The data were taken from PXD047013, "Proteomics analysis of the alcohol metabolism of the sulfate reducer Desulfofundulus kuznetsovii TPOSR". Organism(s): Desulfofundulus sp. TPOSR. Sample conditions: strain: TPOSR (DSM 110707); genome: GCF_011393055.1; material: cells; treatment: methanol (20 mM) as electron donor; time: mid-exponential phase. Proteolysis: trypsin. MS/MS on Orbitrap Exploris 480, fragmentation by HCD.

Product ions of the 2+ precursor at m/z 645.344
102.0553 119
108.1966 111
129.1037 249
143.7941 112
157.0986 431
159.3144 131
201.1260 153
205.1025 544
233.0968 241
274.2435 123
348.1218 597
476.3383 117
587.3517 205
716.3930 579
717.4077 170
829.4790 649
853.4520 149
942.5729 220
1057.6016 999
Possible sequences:
1. TMDLLEDLLAR: 99%
Molecular formula: C55H96N14O19S; Theoretical neutral mass: 1288.6697 Da; Cleavages seen: 5 of 10; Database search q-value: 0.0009; Neutral mass: 1288.673 Da
Ion assignments:
  1057.6016 y9
  829.4790 y7
  348.1218 b3
  716.3930 y6
  205.1025 a2
  233.0968 b2
  942.5729 y8
  587.3517 y5
  102.0553 imm(E)